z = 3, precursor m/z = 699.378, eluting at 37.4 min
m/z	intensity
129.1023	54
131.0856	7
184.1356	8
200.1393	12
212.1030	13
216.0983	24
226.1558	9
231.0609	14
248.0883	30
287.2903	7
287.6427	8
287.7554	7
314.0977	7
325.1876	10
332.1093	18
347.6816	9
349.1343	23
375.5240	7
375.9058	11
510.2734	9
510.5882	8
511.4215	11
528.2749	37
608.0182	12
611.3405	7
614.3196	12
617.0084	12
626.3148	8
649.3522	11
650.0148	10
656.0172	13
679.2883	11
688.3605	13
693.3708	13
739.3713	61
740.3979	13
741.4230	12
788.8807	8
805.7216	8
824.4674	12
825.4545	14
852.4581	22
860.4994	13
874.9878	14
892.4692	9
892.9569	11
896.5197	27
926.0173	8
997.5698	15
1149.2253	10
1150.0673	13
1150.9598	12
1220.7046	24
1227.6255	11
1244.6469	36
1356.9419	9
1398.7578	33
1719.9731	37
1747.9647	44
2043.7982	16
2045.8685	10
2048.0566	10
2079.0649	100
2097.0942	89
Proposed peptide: [Acetyl]-AAKSQPNIPKAKSLDGVTND
Probability: 0.90
Modifications: acetylation on the N-terminus
Formula: C89H150N26O32
Share of listed intensity explained: 33%
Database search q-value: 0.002
Protein's organism: Homo sapiens
Order not shown by the fragments: A1-K3, S4-Q5, P6-N7, P9-V17, N19-D20
Peaks accounted for:
y_2-NH3	231.0609
y_2	248.0883
int(PNI)	325.1876
y_3-NH3	332.1093
y_3	349.1343
b_5-H2O	510.2734
b_5	528.2749
y_12-NH3++	614.3196
prec-H2O+++	693.3708
b_7	739.3713
b_8	852.4581
y_17++	892.4692
y_12-NH3	1227.6255
y_12	1244.6469
a_17	1719.9731
b_17	1747.9647

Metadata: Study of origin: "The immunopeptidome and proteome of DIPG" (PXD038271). Source organism: Homo sapiens. Sample details: strain: SU-DIPG35; material: cultured cells; health: diffuse intrinsic pontine glioma; medium: tumor stem medium; extract: HLA-A2 peptide pull-down (BB7.2); method: Q Exactive Plus, nanoLC-MS/MS DDA. Peptides analyzed as is, no protease digest.